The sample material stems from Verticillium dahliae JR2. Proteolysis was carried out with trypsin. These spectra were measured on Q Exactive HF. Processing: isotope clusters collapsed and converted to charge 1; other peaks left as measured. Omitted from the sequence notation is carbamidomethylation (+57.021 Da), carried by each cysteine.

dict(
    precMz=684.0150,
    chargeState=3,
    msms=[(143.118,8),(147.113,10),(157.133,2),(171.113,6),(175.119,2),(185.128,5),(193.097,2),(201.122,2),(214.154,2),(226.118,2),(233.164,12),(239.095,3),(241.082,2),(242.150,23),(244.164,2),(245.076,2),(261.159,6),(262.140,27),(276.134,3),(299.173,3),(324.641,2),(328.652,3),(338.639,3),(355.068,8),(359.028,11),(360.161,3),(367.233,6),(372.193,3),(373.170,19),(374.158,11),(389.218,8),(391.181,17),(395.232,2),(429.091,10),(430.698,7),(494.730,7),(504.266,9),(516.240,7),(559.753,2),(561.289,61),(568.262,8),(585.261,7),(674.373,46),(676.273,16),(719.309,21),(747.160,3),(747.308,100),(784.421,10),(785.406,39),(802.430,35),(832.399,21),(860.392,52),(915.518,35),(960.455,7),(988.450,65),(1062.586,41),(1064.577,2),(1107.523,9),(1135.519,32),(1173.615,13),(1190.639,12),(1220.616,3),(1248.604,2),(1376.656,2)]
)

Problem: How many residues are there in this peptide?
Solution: A total of 17 residues.

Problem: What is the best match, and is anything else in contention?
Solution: TREECALQFLQLGIEDK
P(correct): 0.99

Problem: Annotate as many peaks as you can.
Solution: internal-LG-CO (143.118), y1 (147.113), internal-AL-CO (157.133), internal-LG (171.113), internal-AL (185.128), internal-LQ-CO (214.154), internal-FL-CO (233.164), internal-LQ (242.150), internal-ED (245.076), internal-FL (261.159), y2 (262.140), internal-QF (276.134), internal-QLG (299.173), b5 2+ (338.639), y3-H2O (373.170), b6 2+ (374.158), internal-LQF (389.218), y3 (391.181), b7 2+ (430.698), b8 2+ (494.730), y4 (504.266), b4 (516.240), b9-NH3 2+ (559.753), y5 (561.289), b9 2+ (568.262), y6 (674.373), b5 (676.273), a6 (719.309), b6 (747.308), y7-H2O (784.421), y7-NH3 (785.406), y7 (802.430), a7 (832.399), b7 (860.392), y8 (915.518), a8 (960.455), b8 (988.450), y9 (1062.586), a9 (1107.523), b9 (1135.519), y10-NH3 (1173.615), y10 (1190.639), a10 (1220.616), b10 (1248.604), b11 (1376.656)

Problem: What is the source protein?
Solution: Carnitine O-acetyltransferase, mitochondrial (VDGE_09045, A0A444S5P3), residues 442 to 458; number of other genes with the same peptide: 1.

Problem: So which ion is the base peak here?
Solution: The identity of the m/z 747.308 peak is b6: the first 6 residues (TREECA), charge 1+.

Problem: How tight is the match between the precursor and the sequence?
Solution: theoretical_mz=684.0140; error=+1.5 ppm.

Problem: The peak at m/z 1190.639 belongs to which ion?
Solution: The m/z 1190.639 peak is y10, meaning the last 10 residues (QFLQLGIEDK), charge 1+.